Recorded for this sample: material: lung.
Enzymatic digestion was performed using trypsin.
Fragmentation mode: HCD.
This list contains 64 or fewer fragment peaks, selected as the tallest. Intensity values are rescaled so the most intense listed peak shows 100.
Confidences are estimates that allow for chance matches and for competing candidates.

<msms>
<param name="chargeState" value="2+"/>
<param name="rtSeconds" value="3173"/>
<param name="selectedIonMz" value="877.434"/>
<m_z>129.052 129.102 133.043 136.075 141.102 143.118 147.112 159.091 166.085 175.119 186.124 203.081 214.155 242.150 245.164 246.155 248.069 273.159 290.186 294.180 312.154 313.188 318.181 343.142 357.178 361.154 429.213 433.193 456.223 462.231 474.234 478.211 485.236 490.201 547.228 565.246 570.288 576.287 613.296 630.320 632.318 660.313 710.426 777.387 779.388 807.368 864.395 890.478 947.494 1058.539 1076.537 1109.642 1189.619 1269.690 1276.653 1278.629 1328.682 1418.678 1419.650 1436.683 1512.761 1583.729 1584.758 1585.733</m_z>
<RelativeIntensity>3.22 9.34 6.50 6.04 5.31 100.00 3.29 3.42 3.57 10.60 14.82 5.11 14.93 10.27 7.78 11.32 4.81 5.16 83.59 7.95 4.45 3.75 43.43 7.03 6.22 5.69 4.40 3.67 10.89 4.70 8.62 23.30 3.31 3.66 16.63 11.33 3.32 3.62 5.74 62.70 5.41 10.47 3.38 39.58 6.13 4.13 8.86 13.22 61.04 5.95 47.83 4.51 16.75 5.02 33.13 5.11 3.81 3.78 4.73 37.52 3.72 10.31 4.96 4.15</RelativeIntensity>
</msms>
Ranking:
* [Carbamidomethyl]-LFC[Carbamidomethyl]SLEGLFPASEAR: 0.65
Neutral mass: 1752.853 Da
Annotation:
- 133.043: Imm-C(cam)
- 143.118: a_1+
- 175.119: y_1+
- 246.155: y_2+
- 248.069: internal C[Carbamidomethyl]S
- 290.186: a_2+
- 318.181: b_2+
- 343.142: internal C[Carbamidomethyl]SL-H2O
- 361.154: internal C[Carbamidomethyl]SL
- 462.231: y_4+
- 478.211: b_3+
- 547.228: b_4-H2O+
- 565.246: b_4+
- 613.296: y_6-NH3+
- 630.320: y_6+
- 660.313: b_5-H2O+
- 777.387: y_7+
- 807.368: b_6+
- 864.395: b_7+
- 890.478: y_8+
- 947.494: y_9+
- 1076.537: y_10+
- 1189.619: y_11+
- 1276.653: y_12+
- 1418.678: y_13-H2O+
- 1419.650: y_13-NH3+
- 1436.683: y_13+